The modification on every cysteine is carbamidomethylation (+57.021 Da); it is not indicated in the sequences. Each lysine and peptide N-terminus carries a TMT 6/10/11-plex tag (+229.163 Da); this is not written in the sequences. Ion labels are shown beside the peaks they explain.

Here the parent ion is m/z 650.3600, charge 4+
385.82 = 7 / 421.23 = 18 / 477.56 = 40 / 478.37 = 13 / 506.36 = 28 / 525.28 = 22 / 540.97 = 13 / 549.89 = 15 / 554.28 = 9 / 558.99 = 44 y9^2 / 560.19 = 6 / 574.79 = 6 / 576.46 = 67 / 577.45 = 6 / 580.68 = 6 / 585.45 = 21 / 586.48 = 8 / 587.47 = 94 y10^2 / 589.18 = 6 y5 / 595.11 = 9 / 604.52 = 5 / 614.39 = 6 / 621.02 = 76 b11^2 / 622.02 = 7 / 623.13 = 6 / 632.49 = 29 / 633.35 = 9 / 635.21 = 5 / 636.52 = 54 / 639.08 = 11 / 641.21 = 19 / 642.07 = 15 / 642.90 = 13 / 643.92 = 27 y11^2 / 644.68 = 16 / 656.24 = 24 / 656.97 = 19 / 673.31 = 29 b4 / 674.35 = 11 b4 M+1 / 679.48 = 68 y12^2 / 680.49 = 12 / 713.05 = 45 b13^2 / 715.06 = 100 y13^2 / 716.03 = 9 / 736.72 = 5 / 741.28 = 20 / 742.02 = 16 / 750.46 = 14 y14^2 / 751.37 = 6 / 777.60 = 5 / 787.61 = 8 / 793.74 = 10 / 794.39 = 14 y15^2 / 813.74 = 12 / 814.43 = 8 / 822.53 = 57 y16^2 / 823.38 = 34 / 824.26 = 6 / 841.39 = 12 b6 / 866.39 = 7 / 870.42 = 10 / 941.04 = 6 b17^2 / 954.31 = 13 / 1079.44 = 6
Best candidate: VSWAPALGSAAALGYHVQFGPLR via the M+1 peak
P(correct): 0.90
Intensity explained: 46%
Bonds covered: 12 of 22
Source protein: von Willebrand factor A domain-containing protein 1 (VWA1, Q6PCB0)
Taxon: Homo sapiens
Residues the ladder does not order: V1-A4, P5-A6, Y15-V17, F19-R23

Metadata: Taxon: Homo sapiens. Cleavage enzyme: trypsin. Peptides were fragmented with CID and the spectra were recorded on Orbitrap Fusion. Fragment m/z values are accurate only to about 0.5.